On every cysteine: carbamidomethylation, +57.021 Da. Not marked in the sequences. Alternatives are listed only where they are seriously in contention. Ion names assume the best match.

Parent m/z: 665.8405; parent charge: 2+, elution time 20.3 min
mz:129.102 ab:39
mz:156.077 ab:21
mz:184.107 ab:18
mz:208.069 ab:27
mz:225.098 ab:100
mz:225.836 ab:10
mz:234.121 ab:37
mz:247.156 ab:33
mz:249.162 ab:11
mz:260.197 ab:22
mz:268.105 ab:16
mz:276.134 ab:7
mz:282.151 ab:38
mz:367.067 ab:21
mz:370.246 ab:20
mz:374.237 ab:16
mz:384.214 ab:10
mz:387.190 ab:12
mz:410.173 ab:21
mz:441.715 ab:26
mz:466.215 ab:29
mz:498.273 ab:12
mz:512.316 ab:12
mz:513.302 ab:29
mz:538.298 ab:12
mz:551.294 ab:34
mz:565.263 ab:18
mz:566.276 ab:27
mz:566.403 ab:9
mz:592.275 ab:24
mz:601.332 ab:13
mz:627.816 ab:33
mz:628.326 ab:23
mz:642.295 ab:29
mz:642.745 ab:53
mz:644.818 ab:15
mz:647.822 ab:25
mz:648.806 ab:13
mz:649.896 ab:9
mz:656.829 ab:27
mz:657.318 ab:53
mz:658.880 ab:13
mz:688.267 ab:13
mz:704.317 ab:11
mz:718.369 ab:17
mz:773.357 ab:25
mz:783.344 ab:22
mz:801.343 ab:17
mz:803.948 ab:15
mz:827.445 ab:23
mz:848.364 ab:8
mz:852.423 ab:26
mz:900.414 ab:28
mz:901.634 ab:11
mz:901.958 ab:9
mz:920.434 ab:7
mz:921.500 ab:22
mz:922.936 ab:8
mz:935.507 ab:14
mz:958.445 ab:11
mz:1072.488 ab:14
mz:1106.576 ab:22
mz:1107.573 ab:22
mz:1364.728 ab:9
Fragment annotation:
b2 225.098
y2 260.197
y3 374.237
b4 410.173
b8-H2O^2+ 441.715
y5-NH3 513.302
precursor-H2O^2+ 656.829
precursor-NH3^2+ 657.318
b6 688.267
a7 773.357
b7-H2O 783.344
b7 801.343
b8 900.414
y8 921.500
y10 1106.576
y10 M+1 1107.573
Sequence: SHGQDYLVGNKL
Reliability: 0.99
Molecular formula: C58H91N17O19
Share of listed intensity explained: 34%
Bonds covered: 7 of 11
Precursor neutral mass: 1329.666 Da
Peptide ends: one end was not made by the enzyme

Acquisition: The sample is from Homo sapiens. Recorded for this sample: strain: HepaRG; material: differentiated HepaRG cells. Cleaved with trypsin. Which instrument? 6550 iFunnel Q-TOF LC/MS.